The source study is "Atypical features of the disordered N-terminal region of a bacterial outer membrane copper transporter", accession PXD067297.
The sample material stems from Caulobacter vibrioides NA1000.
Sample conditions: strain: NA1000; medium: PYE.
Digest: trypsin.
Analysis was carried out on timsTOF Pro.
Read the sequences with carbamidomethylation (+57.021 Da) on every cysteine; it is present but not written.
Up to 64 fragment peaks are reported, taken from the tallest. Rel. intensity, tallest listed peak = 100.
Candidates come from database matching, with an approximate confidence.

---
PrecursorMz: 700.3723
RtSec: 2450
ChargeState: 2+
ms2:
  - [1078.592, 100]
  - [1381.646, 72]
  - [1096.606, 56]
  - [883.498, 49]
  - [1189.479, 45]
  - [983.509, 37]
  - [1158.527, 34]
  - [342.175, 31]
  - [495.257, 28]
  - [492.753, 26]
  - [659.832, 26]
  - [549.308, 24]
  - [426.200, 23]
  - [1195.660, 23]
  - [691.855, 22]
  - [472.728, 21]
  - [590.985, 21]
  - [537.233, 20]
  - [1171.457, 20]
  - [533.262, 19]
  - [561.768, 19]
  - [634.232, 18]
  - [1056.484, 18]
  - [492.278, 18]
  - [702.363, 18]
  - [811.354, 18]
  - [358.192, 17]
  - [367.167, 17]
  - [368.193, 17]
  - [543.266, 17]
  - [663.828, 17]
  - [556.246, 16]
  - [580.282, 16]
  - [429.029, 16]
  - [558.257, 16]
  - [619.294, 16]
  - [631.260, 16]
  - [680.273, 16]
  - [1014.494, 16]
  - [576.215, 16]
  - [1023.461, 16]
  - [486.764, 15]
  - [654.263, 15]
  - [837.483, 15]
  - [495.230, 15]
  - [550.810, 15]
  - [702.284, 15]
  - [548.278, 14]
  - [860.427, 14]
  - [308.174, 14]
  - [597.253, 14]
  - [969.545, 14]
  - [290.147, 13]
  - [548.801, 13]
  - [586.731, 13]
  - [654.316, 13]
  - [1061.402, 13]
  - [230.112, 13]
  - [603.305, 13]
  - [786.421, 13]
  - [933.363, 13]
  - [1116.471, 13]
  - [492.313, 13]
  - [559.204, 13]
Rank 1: unassigned
Neutral mass: 1398.730 Da